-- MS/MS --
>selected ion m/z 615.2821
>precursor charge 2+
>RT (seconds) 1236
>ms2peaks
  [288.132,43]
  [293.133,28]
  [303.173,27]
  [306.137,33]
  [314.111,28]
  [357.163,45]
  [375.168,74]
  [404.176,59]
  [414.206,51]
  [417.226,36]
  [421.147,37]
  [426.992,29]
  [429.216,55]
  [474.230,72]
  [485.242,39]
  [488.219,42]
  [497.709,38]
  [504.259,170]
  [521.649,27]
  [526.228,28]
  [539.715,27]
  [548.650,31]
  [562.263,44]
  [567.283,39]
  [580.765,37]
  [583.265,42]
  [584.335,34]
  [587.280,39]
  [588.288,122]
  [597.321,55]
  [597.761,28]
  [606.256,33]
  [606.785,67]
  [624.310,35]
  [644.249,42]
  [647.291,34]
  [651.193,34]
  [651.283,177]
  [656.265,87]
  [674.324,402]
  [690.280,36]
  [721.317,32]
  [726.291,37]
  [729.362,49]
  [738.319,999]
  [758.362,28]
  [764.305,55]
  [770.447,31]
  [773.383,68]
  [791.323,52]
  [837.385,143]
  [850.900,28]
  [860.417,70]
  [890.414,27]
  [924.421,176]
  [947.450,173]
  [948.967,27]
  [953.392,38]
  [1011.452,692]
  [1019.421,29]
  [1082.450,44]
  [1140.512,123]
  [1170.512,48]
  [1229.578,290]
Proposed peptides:
  AFSSVSM(ox)SGGAGR (confident, 99%)
Mods: oxidation on M7
Molecular formula: C49H80N16O19S
Monoisotopic mass: 1228.5506 Da
Intensity explained: 60%
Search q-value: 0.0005
Source protein: Keratin, type II cytoskeletal 4 (KRT4, P19013)
Measured neutral mass: 1228.550 Da
Stretches of unproven order: A1-F2, A11-R13
Matched peaks: 738.319 = y8, 1011.452 = y11, 674.324 = y8-CH4SO, 651.283 = y7, 924.421 = y10, 947.450 = y11-CH4SO, 504.259 = y6, 837.385 = y9, 1140.512 = y12-H2O, 375.168 = b4-H2O, 474.230 = b5-H2O, 860.417 = y10-CH4SO, 288.132 = b3-H2O, 497.709 = y11-NH3++, 417.226 = y5, 303.173 = y3

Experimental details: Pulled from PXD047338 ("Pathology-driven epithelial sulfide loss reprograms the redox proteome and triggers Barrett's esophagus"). The origin of the sample is Homo sapiens. Experimental condition: material: esophageal biopsy. The proteins had been digested by trypsin. Which instrument? timsTOF Pro 2.